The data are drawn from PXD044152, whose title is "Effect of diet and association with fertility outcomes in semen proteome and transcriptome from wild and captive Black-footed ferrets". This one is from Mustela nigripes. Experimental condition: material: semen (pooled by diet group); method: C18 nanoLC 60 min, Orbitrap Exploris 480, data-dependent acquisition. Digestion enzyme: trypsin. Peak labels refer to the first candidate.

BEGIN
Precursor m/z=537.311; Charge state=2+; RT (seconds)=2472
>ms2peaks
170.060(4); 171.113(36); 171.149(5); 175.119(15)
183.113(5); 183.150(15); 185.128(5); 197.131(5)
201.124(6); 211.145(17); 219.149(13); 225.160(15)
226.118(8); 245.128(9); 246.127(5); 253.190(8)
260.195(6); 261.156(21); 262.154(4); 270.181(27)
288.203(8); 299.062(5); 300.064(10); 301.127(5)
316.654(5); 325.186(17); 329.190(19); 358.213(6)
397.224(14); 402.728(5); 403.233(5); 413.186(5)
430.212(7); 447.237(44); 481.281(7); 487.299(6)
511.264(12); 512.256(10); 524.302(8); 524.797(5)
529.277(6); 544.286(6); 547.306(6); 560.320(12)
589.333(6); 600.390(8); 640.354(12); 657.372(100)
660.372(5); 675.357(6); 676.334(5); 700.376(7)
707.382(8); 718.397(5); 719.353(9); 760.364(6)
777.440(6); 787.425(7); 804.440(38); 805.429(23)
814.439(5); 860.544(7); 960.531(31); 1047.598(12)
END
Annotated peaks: 261.156 = y_2, 447.237 = y_3, 560.320 = y_4, 657.372 = y_5, 329.190 = y_5++, 804.440 = y_6, 402.728 = y_6++, 960.531 = y_8, 171.113 = b_2, 270.181 = b_3, 430.212 = y_3-NH3, 183.150 = PL-CO internal, 211.145 = PL internal, 245.128 = FP internal, 301.127 = WN internal, 358.213 = FPL internal, 397.224 = PLW internal, 511.264 = PLWN internal, 403.233 = y_6++ isotope
Proposed peptides: {"IGVFPLWNK": "high, 99%"}
Chemical formula: C54H80N12O11 | Theoretical neutral mass: 1072.6070 Da | Matched intensity: 55% | Bonds covered: 7 of 8 | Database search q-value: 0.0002 | Observed mass: 1072.607 Da | Order not shown by the fragments: N8-K9